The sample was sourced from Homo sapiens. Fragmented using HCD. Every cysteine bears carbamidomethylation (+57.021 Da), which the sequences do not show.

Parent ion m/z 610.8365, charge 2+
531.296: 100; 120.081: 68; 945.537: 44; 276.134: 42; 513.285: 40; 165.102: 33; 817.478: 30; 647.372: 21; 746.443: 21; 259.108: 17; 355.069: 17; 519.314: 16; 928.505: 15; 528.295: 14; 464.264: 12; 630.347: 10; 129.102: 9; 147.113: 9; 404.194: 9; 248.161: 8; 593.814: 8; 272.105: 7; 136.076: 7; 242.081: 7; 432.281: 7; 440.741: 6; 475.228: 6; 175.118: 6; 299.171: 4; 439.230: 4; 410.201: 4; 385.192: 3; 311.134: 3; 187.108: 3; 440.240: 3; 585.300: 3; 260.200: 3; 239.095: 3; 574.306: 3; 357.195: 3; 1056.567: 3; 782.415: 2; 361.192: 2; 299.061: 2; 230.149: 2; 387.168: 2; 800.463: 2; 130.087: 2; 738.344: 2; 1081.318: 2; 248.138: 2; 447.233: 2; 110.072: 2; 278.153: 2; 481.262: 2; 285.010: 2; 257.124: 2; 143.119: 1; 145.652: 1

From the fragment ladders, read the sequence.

The precursor m/z of 610.8365 at charge 2+ translates to a neutral mass of 1219.658 Da.

y series | from C-terminus | start H2O + H+ (19.018):
y1 147.113: +128.095 = K
y2 248.161: +101.048 = T
y4 432.281: +184.120 = a gap, perhaps A + L/I
y5 519.314: +87.033 = S
y6 647.372: +128.058 = Q
y7 746.443: +99.071 = V
y8 817.478: +71.035 = A
y9 945.537: +128.059 = Q
Subtracting the last y ion from MH+: 275.13 = a gap, perhaps F + Q, or K + M(+15.99)

b-ion series, N-terminus onward, starting at 1.007 (a proton):
b2 276.134: +275.127 = a gap, perhaps F + Q, or K + M(+15.99)
b3 404.194: +128.060 = Q
b4 475.228: +71.034 = A

What the steps support is (275.127 Da)QAVQS(184.120 Da)TK; they leave the rest open.

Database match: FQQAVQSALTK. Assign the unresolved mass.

275.127 Da is FQ, whose residues add up to 275.127.
184.120 Da is AL, whose residues add up to 184.121.
Its calculated mass is 1219.656 Da, and the precursor gives 1219.658.

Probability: 0.99
Peak labels: F immonium = 120.081, y1-H2O = 129.102, y1-NH3 = 130.087, y1 = 147.113, y2-H2O = 230.149, a2 = 248.138, y2 = 248.161, internal QQ = 257.124, b2-NH3 = 259.108, b2 = 276.134, internal QAV = 299.171, b3-NH3 = 387.168, b3 = 404.194, y4 = 432.281, a4 = 447.233, y9-H2O(2+) = 464.264, b4 = 475.228, y5 = 519.314, y10-H2O(2+) = 528.295, y6-NH3 = 630.347, y6 = 647.372, y7 = 746.443, y8 = 817.478, y9-NH3 = 928.505, y9 = 945.537